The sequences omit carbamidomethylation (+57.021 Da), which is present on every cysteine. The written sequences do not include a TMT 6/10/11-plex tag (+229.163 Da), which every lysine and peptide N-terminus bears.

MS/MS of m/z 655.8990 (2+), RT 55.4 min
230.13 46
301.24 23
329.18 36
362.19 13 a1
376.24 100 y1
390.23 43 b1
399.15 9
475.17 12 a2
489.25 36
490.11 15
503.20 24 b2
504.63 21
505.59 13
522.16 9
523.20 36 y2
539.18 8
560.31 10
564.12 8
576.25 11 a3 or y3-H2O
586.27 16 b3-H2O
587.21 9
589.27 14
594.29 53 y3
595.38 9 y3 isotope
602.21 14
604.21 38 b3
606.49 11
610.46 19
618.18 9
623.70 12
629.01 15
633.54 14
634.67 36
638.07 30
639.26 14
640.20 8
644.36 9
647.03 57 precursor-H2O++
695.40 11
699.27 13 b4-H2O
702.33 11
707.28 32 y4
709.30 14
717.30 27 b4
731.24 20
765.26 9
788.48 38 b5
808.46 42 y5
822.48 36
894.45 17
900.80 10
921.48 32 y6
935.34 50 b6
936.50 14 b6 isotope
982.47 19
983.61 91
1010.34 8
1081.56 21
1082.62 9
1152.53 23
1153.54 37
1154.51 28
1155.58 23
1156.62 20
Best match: CLTIAFK (very strong)
Modifications: only the fixed ones
Monoisotopic mass: 1309.7834 Da
Precursor error: +0.1 ppm
Intensity explained: 44%
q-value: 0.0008
Source protein: 1-phosphatidylinositol 4,5-bisphosphate phosphodiesterase delta-3 (PLCD3, Q8N3E9)
Taxon: Homo sapiens
Precursor neutral mass: 1309.783 Da
Order not fixed by the main ion series: none

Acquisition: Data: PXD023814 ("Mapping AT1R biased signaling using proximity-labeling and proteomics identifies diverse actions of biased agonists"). Material from Homo sapiens was analysed. Protease for the digest: trypsin. The experiment used CID for fragmentation. MS2 resolution: low (0.5 m/z tolerance).